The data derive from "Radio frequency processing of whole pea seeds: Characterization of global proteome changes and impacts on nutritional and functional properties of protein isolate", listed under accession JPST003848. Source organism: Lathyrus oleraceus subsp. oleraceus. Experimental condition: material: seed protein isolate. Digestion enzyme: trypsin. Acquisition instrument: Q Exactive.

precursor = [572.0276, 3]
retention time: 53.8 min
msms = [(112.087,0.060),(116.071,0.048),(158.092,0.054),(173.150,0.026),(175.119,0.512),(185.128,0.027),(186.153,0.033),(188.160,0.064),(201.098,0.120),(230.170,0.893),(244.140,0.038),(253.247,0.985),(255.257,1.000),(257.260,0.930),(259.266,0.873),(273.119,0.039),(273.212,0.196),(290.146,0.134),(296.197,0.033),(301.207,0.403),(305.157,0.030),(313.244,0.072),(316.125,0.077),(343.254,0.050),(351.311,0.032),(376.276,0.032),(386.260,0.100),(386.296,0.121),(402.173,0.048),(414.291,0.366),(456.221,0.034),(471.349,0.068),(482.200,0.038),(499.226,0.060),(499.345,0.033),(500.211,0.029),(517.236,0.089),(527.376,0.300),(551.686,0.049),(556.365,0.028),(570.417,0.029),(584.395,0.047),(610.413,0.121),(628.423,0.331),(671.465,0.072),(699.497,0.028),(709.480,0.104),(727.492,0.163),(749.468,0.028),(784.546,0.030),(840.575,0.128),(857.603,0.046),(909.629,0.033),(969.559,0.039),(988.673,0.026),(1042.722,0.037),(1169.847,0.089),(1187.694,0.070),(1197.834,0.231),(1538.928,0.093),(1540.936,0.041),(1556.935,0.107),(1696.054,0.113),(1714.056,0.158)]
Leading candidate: [+229.1629]-AILTVLK[+229.1629]P[+15.9949]NDR [70%]
Labelled peaks: 112.09 = immonium R-NH3 | 158.09 = y1-NH3 | 175.12 = y1 | 230.17 = cleaved tag | 273.12 = y2-NH3 | 273.21 = a1 | 290.15 = y2 | 301.21 = b1 | 386.30 = a2 | 414.29 = b2 | 499.23 = y4-H2O | 500.21 = y4-NH3 | 517.24 = y4 | 527.38 = b3 | 570.42 = int(VLK[+229.1629]) | 584.40 = int(LK[+229.1629]P[+15.9949]) | 610.41 = b4-H2O | 628.42 = b4 | 671.47 = int(TVLK[+229.1629]) | 699.50 = a5 | 709.48 = b5-H2O | 727.49 = b5 | 840.58 = b6 | 969.56 = y6-H2O | 1187.69 = y8 | 1197.83 = b7 | 1714.06 = precursor